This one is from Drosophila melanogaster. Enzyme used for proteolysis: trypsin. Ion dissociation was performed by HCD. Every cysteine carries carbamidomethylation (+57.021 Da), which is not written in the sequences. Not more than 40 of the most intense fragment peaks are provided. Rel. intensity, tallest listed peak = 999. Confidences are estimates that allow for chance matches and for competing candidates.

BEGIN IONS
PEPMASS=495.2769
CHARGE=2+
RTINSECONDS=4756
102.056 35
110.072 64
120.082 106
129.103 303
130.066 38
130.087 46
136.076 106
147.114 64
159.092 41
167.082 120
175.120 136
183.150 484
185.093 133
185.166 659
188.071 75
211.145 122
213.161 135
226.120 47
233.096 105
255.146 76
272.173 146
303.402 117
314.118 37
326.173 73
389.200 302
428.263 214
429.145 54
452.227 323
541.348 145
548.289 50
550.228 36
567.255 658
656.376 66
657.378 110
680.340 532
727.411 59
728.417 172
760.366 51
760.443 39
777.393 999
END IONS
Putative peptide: VIPLDYNR (0.99)
Chemical formula: C45H72N12O13 | Mass error: +5.1 ppm | Bonds covered: 5 of 7 | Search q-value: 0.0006 | Protein match: Larval serum protein 1 gamma chain (Lsp1gamma, P11997) | Protein positions: 594-601 | Organism: Drosophila melanogaster | Observed mass: 988.539 Da | Order taken from the database: V1-I2, Y6-N7
Fragment assignments: 136.076: Y immonium; 175.120: y1; 183.150: internal IP-CO; 185.166: a2; 211.145: internal IP; 213.161: b2; 326.173: internal PLD; 389.200: y6++; 452.227: y3; 550.228: y4-NH3; 567.255: y4; 680.340: y5; 760.366: y6-NH3; 777.393: y6
Likely also present: EMADLGVPR [z=2] - 272.173: y2; 428.263: y4; 541.348: y5; 656.376: y6; 727.411: y7